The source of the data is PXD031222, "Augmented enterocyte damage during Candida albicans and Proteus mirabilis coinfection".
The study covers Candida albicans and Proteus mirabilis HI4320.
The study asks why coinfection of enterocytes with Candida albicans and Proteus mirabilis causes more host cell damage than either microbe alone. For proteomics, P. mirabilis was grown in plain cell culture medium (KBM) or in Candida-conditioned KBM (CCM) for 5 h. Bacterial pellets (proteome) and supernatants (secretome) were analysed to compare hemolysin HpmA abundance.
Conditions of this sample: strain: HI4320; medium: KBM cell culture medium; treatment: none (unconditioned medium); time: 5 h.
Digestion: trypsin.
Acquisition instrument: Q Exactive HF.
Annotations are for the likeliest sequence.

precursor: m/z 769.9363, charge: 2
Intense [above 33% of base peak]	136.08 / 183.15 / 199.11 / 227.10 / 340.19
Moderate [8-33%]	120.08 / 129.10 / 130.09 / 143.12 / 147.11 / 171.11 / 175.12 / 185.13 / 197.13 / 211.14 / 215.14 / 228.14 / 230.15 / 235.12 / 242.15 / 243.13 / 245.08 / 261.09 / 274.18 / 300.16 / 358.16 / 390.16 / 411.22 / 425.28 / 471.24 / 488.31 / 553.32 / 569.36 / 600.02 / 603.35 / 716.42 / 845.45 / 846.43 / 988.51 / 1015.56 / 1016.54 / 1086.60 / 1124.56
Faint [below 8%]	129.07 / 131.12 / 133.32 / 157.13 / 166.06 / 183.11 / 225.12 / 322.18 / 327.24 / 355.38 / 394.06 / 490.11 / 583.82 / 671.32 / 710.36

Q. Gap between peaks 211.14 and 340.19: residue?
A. gap=129.05; residue=glutamate (E); residue mass=129.04

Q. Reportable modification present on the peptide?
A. Modifications to report: none.

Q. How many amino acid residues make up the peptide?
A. Its length is 14 residues.

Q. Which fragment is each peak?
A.
147.11  y1
488.31  y4
716.42  y6
845.45  y7
1015.56  y9
1086.60  y10
211.14  b2
340.19  b3
129.10  y1-18
130.09  y1-17
322.18  b3-18
183.15  a2
242.15  internal-LAG
300.16  internal-GLE
358.16  internal-EID
411.22  internal-PELA

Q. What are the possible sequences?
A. LPELAGLEIDELVK
Conf.: very strong, 99%
Next best: none in contention

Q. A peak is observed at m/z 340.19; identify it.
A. m/z 340.19 represents b3, namely the first 3 residues (LPE), charge 1+.